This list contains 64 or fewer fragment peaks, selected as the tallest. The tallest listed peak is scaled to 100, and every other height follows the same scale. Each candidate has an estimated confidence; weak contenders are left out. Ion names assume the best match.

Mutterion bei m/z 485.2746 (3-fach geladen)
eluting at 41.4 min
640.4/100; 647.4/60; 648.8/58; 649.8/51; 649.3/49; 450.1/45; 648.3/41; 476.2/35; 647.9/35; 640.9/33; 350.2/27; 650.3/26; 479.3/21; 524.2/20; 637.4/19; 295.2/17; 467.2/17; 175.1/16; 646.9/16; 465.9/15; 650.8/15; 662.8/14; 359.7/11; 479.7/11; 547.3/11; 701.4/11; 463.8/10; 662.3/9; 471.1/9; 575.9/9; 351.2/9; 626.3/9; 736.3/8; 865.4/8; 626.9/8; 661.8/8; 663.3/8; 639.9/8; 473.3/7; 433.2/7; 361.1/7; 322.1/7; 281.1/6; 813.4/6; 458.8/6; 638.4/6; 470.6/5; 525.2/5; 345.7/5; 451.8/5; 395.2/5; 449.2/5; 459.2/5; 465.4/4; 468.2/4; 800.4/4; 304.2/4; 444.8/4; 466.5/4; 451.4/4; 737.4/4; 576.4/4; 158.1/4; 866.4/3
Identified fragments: 175.1 y1 +R; 304.2 y2 +E; 361.1 y3 +G; 524.2 y4 +Y; 637.4 y5 +I; 736.3 y6 +V; 865.4 y7 +E; 295.2 b2^2+ +(tmtpro)-QR; 465.9 b5^2+ +EVI; 547.3 b6^2+ +Y; 575.9 b7^2+ +G; 640.4 b8^2+ +E; 158.1 y1-NH3; 701.4 b3-NH3; 359.7 b3^2+ or y6-H2O^2+; 479.3 parent-H2O^3+; 525.2 y4 isotope; 638.4 y5 isotope; 737.4 y6 isotope; 866.4 y7 isotope
Proposed sequence: (tmtpro)-QREVIYGER, 99%
Modified residues: a TMTpro tag on the N-terminus
Elemental formula: C57[13C]7H105N17[15N]2O19
Calculated monoisotopic mass: 1452.8010 Da
Matched intensity: 30%
Cleavages seen: 7 of 8
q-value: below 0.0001
Protein match: Protein translocase subunit SecA (secA, A0A291Q9L4)
Position in protein: 668-676
Taxon: Streptomyces formicae

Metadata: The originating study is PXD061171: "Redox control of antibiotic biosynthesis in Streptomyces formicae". This sample is of Streptomyces formicae origin. Experimental condition: material: whole-cell biomass; medium: SFM agar; time: 5 days growth. The proteins were cleaved with trypsin. The instrument was Orbitrap Eclipse, and the fragmentation method was CID. Fragment masses are of low resolution, good to about 0.5 m/z.